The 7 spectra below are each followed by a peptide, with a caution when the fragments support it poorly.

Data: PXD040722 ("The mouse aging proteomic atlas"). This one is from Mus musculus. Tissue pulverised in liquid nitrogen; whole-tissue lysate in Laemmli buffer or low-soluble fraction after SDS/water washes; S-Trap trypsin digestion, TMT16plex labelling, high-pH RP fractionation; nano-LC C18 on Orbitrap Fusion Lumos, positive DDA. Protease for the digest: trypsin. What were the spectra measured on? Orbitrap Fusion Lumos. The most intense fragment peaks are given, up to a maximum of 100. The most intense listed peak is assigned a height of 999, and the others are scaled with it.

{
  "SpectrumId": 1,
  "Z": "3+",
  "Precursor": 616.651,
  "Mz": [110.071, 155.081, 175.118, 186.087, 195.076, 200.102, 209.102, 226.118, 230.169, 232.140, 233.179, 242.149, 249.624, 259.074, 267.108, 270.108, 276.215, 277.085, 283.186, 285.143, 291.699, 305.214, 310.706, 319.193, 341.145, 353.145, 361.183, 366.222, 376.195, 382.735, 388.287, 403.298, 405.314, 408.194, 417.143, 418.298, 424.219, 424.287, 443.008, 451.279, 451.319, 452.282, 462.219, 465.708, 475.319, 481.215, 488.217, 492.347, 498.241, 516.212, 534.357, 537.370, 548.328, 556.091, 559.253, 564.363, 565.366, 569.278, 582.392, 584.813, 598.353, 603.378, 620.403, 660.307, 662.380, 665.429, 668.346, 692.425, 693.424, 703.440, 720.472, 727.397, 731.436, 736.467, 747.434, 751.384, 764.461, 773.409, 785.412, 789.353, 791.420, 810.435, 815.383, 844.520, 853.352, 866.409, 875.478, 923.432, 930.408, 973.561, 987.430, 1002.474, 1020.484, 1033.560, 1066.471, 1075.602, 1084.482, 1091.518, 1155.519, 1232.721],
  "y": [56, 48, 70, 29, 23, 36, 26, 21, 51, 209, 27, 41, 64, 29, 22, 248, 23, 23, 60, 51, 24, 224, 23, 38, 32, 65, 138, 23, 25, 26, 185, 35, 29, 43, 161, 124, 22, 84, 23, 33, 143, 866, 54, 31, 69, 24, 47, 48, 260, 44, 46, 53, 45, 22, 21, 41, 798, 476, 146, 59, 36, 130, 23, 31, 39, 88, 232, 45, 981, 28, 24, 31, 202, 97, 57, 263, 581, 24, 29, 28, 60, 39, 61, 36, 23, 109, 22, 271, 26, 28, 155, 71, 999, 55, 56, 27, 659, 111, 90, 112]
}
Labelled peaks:
  110.071 imm H
  155.081 int. PG
  175.118 y1
  200.102 int. QA
  209.102 int. AH
  226.118 int. APG
  232.140 y2
  242.149 int. LQ
  249.624 y4^2
  267.108 int. HE
  270.108 int. PGD
  285.143 y5^2
  305.214 intact tag
  341.145 int. APGD
  361.183 y3
  376.195 y7-CH4SO^2
  408.194 y7^2
  417.143 int. PGDM(+15.99)
  424.287 a1
  452.282 b1
  465.708 y8^2
  481.215 y4-NH3
  498.241 y4
  516.212 int. PGDM(+15.99)V
  537.370 a2
  565.366 b2
  569.278 y5
  665.429 a3
  668.346 y6
  693.424 b3
  736.467 a4
  747.434 b4-NH3
  751.384 y7-CH4SO
  764.461 b4
  815.383 y7
  866.409 y8-CH4SO
  923.432 y9-CH4SO
  930.408 y8
  987.430 y9
  1020.484 y10-CH4SO
  1033.560 b7
  1066.471 y10-H2O
  1084.482 y10
  1091.518 y11-CH4SO
  1155.519 y11
Call: (+304.21)-FLQAPGDM(+15.99)VAHEGR [99%]
Chemical formula: C74[13C]7H127N21[15N]2O24S
Calculated monoisotopic mass: 1846.9321 Da
Intensity explained: 77%

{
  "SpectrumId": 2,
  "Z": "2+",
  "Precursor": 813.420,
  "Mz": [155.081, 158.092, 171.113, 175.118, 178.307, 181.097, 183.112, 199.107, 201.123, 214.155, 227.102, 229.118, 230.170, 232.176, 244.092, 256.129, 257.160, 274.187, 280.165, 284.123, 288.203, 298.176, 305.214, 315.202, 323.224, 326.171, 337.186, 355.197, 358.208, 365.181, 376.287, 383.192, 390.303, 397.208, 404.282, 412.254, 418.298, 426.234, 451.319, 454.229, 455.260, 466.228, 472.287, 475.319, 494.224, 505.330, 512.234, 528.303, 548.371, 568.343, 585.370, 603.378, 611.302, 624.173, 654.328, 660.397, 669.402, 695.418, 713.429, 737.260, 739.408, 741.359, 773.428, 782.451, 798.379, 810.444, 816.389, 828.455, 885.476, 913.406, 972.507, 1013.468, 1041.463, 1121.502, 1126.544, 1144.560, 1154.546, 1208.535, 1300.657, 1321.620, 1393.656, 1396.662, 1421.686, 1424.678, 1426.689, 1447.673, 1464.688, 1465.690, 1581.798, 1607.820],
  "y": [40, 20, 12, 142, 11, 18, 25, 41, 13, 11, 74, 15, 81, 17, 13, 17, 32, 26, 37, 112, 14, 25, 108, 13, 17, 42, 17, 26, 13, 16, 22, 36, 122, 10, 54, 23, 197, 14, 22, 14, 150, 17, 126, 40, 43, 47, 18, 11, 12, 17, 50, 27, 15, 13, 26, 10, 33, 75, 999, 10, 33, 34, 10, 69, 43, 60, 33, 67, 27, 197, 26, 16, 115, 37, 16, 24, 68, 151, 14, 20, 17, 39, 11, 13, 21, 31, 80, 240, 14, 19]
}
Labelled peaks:
  158.092 y1-NH3
  171.113 int. PT-CO
  175.118 y1
  181.097 int. PT-H2O
  183.112 int. TV-H2O
  199.107 int. PT
  201.123 int. TV
  244.092 int. N[+0.9840]Q
  257.160 y2-NH3
  274.187 y2
  280.165 int. PTV-H2O
  298.176 int. PTV
  305.214 intact tag
  358.208 y3-NH3
  390.303 a1
  418.298 b1
  454.229 int. N[+0.9840]QLP
  455.260 y4-NH3
  472.287 y4
  505.330 b2
  568.343 y5-NH3
  585.370 y5
  654.328 b3
  695.418 y6-H2O
  713.429 y6
  741.359 b4
  798.379 b5
  810.444 y7-H2O
  828.455 y7
  885.476 y8
  913.406 b6
  972.507 y9
  1013.468 a7
  1041.463 b7
  1121.502 y10
  1154.546 b8
  1208.535 y11
Call: [+304.2071]-ISC[+45.9877]SGN[+0.9840]QLPTVR [90%]

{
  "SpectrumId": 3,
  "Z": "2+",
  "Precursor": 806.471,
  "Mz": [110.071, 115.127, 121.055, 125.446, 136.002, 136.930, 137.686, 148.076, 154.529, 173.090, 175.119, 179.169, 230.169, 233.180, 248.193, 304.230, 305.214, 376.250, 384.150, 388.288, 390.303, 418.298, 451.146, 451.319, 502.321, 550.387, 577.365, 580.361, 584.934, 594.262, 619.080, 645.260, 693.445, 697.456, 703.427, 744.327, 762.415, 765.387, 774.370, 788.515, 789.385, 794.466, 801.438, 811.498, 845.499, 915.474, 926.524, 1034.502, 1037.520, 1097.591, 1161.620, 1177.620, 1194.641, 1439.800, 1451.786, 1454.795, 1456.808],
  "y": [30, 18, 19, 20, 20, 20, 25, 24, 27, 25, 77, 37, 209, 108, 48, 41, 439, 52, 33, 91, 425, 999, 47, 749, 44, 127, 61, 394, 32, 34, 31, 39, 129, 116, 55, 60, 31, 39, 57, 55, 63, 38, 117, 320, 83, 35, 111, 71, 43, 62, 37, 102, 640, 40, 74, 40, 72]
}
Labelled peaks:
  305.214 intact tag
  384.150 int. PGNN(+0.98)
  390.303 a1
  418.298 b1
  451.319 y1
  550.387 y2
  645.260 int. PGNN(+0.98)NF
  697.456 y3
  794.466 y4-NH3
  801.438 b5
  811.498 y4
  926.524 y5
  1097.591 y7
  1161.620 b8
  1177.620 y8-NH3
  1194.641 y8
Call: (+304.21)-IPGNN(+0.98)NFVK(+304.21) [98%]
Chemical formula: C61[13C]14H120N14[15N]4O20
Calculated monoisotopic mass: 1610.9277 Da
Intensity explained: 64%

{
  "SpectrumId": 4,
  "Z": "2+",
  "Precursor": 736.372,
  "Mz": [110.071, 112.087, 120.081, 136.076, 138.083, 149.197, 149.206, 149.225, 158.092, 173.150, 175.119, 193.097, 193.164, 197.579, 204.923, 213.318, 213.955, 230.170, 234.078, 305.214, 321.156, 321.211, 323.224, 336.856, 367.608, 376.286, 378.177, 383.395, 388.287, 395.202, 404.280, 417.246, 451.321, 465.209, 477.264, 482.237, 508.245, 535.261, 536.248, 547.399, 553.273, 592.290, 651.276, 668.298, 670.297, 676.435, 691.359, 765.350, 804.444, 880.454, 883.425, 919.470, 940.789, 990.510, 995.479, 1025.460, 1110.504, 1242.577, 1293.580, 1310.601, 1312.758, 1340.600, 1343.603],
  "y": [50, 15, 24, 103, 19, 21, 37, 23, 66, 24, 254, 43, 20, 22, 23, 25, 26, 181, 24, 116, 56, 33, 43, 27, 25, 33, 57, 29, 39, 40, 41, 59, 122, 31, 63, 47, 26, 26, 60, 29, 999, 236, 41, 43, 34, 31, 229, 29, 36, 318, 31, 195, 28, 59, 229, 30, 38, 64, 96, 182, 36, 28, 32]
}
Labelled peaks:
  112.087 imm R-NH3
  136.076 imm Y
  158.092 y1-NH3
  175.119 y1
  305.214 intact tag
  321.156 y2-NH3
  378.177 y3-NH3
  395.202 y3
  465.209 y4-NH3
  477.264 b2
  482.237 y4
  535.261 y5-H2O
  536.248 y5-NH3
  553.273 y5
  592.290 b3
  651.276 y6-NH3
  668.298 y6
  691.359 b4
  804.444 b5
  880.454 y8
  919.470 b6
  990.510 b7
  995.479 y9
  1110.504 y10
Call: (+304.21)-GDDVIN(+0.98)ASGYR [99%]
Chemical formula: C56[13C]7H99N15[15N]2O23
Calculated monoisotopic mass: 1470.7275 Da
Intensity explained: 67%

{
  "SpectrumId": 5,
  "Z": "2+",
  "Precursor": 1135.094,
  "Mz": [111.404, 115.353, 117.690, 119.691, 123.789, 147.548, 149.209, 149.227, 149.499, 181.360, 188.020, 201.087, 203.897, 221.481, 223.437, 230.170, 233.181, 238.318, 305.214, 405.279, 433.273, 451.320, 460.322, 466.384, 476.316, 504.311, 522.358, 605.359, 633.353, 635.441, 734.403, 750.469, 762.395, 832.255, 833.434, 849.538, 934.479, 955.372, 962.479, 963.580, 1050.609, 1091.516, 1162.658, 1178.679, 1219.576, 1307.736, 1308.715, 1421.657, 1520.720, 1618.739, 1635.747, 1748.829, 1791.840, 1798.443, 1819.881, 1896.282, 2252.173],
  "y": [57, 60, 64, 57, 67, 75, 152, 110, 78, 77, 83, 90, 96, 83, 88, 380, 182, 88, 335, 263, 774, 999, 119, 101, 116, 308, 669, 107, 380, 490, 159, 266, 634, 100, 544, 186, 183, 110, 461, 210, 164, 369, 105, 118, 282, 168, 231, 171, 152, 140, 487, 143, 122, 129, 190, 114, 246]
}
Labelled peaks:
  201.087 int. AE
  305.214 intact tag
  405.279 a1
  433.273 b1
  451.320 y1
  476.316 a2
  504.311 b2
  522.358 y2
  605.359 a3
  633.353 b3
  635.441 y3
  734.403 a4
  750.469 y4
  762.395 b4
  833.434 b5
  849.538 y5
  934.479 a6
  962.479 b6
  963.580 y6
  1050.609 y7
  1091.516 b7
  1178.679 y8
  1219.576 b8
  1819.881 y14-NH3
Call: (+304.21)-QAEEAEEQSNVN(+0.98)LAK(+304.21) [99%]
Chemical formula: C83[13C]14H159N21[15N]4O36
Calculated monoisotopic mass: 2268.1731 Da
Intensity explained: 65%

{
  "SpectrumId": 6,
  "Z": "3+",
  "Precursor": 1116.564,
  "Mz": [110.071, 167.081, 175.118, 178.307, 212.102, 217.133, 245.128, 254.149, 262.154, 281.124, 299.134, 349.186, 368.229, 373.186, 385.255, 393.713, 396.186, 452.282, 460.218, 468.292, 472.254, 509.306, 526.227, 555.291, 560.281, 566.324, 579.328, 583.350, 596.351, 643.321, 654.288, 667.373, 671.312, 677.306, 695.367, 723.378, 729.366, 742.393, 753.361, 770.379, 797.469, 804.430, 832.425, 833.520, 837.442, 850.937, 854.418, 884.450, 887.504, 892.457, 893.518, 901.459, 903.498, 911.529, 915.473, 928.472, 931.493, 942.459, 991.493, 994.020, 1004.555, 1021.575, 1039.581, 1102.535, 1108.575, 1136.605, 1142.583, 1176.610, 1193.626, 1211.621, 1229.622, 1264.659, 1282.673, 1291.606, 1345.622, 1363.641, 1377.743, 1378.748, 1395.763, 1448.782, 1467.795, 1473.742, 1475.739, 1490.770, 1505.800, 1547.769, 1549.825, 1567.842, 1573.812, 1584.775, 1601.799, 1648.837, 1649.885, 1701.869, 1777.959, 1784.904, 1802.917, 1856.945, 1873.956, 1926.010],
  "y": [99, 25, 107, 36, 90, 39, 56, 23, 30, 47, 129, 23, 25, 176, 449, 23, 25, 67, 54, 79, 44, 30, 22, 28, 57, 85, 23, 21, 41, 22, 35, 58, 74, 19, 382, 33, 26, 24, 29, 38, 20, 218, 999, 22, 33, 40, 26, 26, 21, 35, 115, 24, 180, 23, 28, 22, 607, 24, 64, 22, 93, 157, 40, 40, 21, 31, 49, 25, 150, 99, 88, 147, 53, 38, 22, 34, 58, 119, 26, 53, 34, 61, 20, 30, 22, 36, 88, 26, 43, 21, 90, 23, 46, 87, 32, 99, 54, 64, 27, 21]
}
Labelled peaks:
  110.071 imm H
  175.118 y1
  212.102 int. PN
  217.133 int. PF-CO
  245.128 int. PF
  281.124 int. PNS-H2O
  299.134 int. PNS
  368.229 y3-NH3
  373.186 int. PFQ
  385.255 y3
  396.186 int. PNSP
  452.282 b1
  460.218 int. SPFQ
  468.292 y4-H3PO4
  472.254 int. PFQV
  509.306 b2
  560.281 y9^2
  566.324 b3
  596.351 y5-H3PO4
  667.373 a4
  671.312 int. PNSPFQ
  677.306 y5-NH3
  695.367 b4
  729.366 y13-H2O^2
  804.430 a5
  832.425 b5
  850.937 b13^2
  892.457 b14-H2O^2
  893.518 y8-H3PO4
  901.459 b14^2
  903.498 a6
  928.472 b15-NH3^2
  931.493 b6
  991.493 y8
  1021.575 y9-H3PO4
  1102.535 y9-NH3
  1136.605 y10-H3PO4
  1142.583 b8
  1193.626 y11-H3PO4
  1211.621 b9-H2O
  1229.622 b9
  1264.659 y12-H3PO4
  1291.606 y11
  1345.622 y12-NH3
  1377.743 y13-H3PO4
  1448.782 y14-H3PO4
  1473.742 b11
  1549.825 y15-H3PO4
  1573.812 a12
  1584.775 b12-NH3
  1601.799 b12
  1784.904 b14-NH3
Call: (+304.21)-FGGEHVPNSPFQVTALAGDQPTVQT(+79.97)PLR [99%]
Chemical formula: C140[13C]7H229N38[15N]2O47P
Calculated monoisotopic mass: 3346.6672 Da
Intensity explained: 79%

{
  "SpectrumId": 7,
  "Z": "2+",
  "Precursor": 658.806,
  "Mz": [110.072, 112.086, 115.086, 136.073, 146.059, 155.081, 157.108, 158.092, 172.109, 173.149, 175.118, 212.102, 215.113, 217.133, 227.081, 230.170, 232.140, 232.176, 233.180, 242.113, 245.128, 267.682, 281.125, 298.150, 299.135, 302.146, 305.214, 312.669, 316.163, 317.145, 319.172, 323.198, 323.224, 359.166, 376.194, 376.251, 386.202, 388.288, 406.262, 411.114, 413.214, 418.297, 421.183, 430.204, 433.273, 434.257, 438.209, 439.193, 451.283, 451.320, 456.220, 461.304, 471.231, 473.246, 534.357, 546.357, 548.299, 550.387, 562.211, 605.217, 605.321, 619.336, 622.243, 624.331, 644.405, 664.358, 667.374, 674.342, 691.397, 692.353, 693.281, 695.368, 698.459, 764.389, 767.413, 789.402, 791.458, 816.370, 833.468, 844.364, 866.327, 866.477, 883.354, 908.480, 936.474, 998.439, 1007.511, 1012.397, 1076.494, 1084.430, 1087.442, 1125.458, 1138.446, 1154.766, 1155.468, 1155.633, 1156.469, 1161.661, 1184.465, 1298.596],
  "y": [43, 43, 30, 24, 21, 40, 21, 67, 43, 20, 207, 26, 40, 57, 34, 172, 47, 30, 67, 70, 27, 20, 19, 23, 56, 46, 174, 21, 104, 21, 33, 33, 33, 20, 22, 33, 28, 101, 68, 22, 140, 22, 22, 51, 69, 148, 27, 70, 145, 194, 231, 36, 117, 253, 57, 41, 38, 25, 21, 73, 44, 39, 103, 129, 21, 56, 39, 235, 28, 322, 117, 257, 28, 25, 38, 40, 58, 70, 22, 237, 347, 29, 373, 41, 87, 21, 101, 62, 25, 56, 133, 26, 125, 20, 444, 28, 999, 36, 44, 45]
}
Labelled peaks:
  112.086 imm R-NH3
  157.108 y1-H2O
  158.092 y1-NH3
  175.118 y1
  215.113 y2-NH3
  232.140 y2
  242.113 int. PGS
  299.135 int. PGSG
  302.146 y3-NH3
  305.214 intact tag
  319.172 y3
  359.166 y4-NH3
  376.194 y4
  406.262 a1
  411.114 int. W[+3.9949]AC[+45.9877]
  434.257 b1
  456.220 y5-NH3
  473.246 y5
  605.217 y6-NH3
  622.243 y6
  624.331 b2
  667.374 a3
  693.281 y7
  695.368 b3
  816.370 a4
  844.364 b4
  866.327 y8-NH3
  883.354 y8
  998.439 b6
Call: [+304.2071]-EW[+3.9949]AC[+45.9877]PGSGR [40%]